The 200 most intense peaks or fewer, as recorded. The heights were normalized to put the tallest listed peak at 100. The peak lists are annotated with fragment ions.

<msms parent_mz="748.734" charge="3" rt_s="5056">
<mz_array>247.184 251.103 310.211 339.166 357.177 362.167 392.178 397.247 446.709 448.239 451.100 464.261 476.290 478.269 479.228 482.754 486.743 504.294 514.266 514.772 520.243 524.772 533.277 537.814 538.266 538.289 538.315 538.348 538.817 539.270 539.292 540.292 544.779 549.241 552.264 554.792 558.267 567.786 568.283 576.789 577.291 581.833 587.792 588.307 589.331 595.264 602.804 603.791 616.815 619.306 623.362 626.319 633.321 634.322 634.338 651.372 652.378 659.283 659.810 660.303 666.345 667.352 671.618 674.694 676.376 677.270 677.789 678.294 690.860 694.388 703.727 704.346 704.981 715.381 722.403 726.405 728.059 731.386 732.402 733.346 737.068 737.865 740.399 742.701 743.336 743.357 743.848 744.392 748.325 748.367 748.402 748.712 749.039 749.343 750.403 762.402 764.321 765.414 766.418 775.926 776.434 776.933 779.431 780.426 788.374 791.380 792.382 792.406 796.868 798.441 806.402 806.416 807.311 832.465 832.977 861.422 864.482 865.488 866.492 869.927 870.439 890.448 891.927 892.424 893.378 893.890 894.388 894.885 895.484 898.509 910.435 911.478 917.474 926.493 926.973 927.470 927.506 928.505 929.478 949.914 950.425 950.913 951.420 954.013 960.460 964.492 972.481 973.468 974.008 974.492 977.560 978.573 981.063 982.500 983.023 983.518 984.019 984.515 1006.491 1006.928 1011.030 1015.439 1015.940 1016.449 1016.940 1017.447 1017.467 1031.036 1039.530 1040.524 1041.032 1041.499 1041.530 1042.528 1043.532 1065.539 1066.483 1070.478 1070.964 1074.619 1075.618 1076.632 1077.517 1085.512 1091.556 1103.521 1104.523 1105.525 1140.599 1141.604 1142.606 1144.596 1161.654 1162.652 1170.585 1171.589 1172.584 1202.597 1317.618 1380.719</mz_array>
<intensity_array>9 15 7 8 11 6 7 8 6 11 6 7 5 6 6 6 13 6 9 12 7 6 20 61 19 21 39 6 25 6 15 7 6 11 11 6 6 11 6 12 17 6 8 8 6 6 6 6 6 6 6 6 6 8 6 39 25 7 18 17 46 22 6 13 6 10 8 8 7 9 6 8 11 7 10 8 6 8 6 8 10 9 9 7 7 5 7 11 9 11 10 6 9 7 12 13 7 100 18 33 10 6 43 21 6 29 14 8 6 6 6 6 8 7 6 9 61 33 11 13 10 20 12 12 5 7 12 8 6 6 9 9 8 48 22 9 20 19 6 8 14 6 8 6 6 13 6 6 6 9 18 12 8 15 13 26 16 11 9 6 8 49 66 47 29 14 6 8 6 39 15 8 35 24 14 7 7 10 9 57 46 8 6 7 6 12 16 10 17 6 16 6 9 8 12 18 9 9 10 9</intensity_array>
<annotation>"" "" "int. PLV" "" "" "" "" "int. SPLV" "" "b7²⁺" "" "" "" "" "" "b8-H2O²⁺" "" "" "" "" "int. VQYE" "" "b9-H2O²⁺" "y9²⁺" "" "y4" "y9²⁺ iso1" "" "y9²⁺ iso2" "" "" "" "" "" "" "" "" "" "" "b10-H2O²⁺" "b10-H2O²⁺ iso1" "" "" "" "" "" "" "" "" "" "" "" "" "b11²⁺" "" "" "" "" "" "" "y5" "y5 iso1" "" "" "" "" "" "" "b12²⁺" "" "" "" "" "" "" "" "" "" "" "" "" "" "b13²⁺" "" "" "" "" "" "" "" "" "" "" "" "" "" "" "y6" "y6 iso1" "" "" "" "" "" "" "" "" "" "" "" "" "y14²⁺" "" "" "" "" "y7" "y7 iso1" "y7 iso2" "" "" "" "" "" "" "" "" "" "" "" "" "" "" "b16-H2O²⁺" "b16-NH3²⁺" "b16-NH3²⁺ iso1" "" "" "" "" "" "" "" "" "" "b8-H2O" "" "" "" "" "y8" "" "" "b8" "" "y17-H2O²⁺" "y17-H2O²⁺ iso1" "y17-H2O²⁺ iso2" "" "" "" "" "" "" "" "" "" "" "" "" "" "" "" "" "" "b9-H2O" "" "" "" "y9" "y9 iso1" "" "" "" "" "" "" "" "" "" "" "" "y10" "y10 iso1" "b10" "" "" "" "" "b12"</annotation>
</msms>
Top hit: LFKPFDFSTSPLVVQYEVK (almost certain)
Chemical formula: C109H162N22O29 | Matched intensity: 33% | Backbone bonds with an ion: 10 of 18 | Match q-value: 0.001 | Precursor neutral mass: 2243.180 Da

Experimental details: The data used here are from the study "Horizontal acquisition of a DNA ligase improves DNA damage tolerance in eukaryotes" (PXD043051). The origin of the sample is Adineta vaga. Sample conditions: material: whole animal soluble protein extract. The peptides come from proteins digested with trypsin. MS used: timsTOF Pro.